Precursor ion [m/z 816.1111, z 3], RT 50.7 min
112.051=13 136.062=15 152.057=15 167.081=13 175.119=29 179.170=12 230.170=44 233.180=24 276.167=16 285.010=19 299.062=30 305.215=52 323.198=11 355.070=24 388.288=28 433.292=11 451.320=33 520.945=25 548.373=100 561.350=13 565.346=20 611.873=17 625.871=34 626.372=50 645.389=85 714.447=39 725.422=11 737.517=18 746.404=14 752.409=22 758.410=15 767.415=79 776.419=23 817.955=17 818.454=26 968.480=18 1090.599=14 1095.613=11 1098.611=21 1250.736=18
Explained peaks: 451.320 [y1 +K(tmtpro)], 548.373 [y2 +P], 737.517 [b1 +(tmtpro)-K(tmtpro)], 433.292 [b2^2+ +Q], 561.350 [b4^2+ +QQ], 1250.736 [b5 +E], 625.871 [b5^2+], 817.955 [b9^2+], 714.447 [y4-H3PO4], 1098.611 [y8-H3PO4], 305.215 [whole tag], 626.372 [b5^2+ iso1], 818.454 [b9^2+ iso1]
Sequence: (tmtpro)-K(tmtpro)QQQEPTGEPS(ph)PK(tmtpro)
Assignment confidence: 0.99
Not ruled out: none found
Modifications: a TMTpro tag on the N-terminus, a TMTpro tag on K1, phosphorylation on S11 and a TMTpro tag on K13
Chemical formula: C85[13C]21H176N21[15N]6O35P
Precursor error: +1.2 ppm
Protein: High mobility group protein HMGI-C (HMGA2, P52926)
Position in protein: 34-46
Taxon: Homo sapiens

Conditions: Organism of origin: Homo sapiens. Recorded for this sample: material: cortical organoids. Digestion protease: trypsin. Fragmentation: HCD; instrument: Orbitrap Fusion Lumos.